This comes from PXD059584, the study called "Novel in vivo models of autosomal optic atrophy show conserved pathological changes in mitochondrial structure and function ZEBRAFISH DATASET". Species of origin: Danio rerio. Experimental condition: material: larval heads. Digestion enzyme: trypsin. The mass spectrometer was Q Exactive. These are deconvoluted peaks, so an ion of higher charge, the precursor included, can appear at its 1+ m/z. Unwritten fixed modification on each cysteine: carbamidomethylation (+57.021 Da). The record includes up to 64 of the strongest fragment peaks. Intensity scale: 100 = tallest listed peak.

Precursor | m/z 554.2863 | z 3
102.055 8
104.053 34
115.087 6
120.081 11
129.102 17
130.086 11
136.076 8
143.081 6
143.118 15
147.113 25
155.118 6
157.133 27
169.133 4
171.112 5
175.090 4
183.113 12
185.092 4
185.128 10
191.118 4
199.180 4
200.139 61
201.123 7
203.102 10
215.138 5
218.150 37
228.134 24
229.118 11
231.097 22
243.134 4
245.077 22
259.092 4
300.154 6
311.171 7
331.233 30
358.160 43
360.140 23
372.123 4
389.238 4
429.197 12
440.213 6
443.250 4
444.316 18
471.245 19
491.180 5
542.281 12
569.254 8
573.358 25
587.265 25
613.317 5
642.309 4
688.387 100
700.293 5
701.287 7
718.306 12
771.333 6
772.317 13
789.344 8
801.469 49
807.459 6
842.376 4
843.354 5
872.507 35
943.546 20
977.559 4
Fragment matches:
147.113: y1
218.150: y2
331.233: y3
444.316: y4
573.358: y5
688.387: y6
801.469: y7
872.507: y8
943.546: y9
228.134: b2
587.265: b5
718.306: b6
789.344: b7
129.102: y1-H2O
130.086: y1-NH3
201.123: y2-NH3
311.171: b3-H2O
440.213: b4-H2O
569.254: b5-H2O
700.293: b6-H2O
701.287: b6-NH3
771.333: b7-H2O
772.317: b7-NH3
842.376: b8-H2O
843.354: b8-NH3
200.139: a2
115.087: AA-CO internal
143.081: AA internal
157.133: AL-CO internal
185.128: AL internal
203.102: TE-CO internal
215.138: LT internal
229.118: LD internal
231.097: TE internal
243.134: EI internal
245.077: DE internal
259.092: EE internal
300.154: ALD internal
358.160: LDE internal
360.140: TEE internal
429.197: ALDE internal
471.245: LDEI internal
491.180: TEEM internal
102.055: immonium E
104.053: immonium M
What it could be:
  NLTEEMAALDEIIAK (confidence 99%)
PTMs: none | Calculated mass: 1659.8389 Da | Precursor mass error: -1.1 ppm | Share of listed intensity explained: 88% | Bond coverage: 11 of 14 | Measured neutral mass: 1659.837 Da | Order not fixed by the main ion series: N1-L2, T3-E5